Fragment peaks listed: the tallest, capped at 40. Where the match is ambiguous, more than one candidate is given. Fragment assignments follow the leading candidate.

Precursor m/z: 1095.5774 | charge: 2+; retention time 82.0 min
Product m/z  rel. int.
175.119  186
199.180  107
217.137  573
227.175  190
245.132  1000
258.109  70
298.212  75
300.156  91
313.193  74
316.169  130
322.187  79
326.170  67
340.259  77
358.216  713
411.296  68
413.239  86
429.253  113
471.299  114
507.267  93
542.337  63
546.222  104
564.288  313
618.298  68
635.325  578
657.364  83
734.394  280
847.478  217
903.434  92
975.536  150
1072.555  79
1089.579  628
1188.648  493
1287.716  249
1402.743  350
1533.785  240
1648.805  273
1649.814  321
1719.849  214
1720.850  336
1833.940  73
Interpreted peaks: {"175.119": "y_1 +R", "322.187": "y_2 +F", "507.267": "y_4 +GQ", "564.288": "y_5 +G", "635.325": "y_6 +A", "734.394": "y_7 +V", "847.478": "y_8 +L", "975.536": "y_9 +Q", "1089.579": "y_10 +N", "1188.648": "y_11 +V", "1287.716": "y_12 +V", "1402.743": "y_13 +D", "1533.785": "y_14 +M", "1648.805": "y_15 +D", "1719.849": "y_16 +A", "245.132": "b_2 +ML", "358.216": "b_3 +L", "471.299": "b_4 +L", "542.337": "b_5 +A", "657.364": "b_6 +D", "903.434": "b_8 +MD", "618.298": "y_6-NH3", "1072.555": "y_10-NH3", "217.137": "a_2", "199.180": "internal-LL-CO", "227.175": "internal-LL", "298.212": "internal-LLA", "300.156": "internal-LAD", "340.259": "internal-LLL", "411.296": "internal-LLLA", "413.239": "internal-LLAD", "1649.814": "y_15 13C", "1720.850": "y_16 13C"}
Rank 1: MLLLADMDVVNQLVAGGQFR [99%]
PTMs: none
Calculated monoisotopic mass: 2189.1337 Da
Precursor mass error: +3.0 ppm
Explained intensity: 93%
Bond coverage: 17 of 19
From protein: Synaptophysin (SYP, P08247)
Taxon: Homo sapiens
Residues whose order the peaks leave open: M1-L2, G17-Q18

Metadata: The sample under study is from Homo sapiens. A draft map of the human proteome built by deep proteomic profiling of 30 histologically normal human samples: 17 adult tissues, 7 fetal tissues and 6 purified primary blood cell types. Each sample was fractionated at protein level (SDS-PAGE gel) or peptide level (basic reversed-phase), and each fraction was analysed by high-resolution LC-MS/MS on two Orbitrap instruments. Experimental condition: clinical group: histologically normal; time: adult; material: frontal cortex; extract: basic reversed-phase peptide fractionation; method: basic reversed-phase fractionation, LTQ Orbitrap Elite; fraction: 14. Digestion enzyme: trypsin. Fragmentation was carried out by HCD.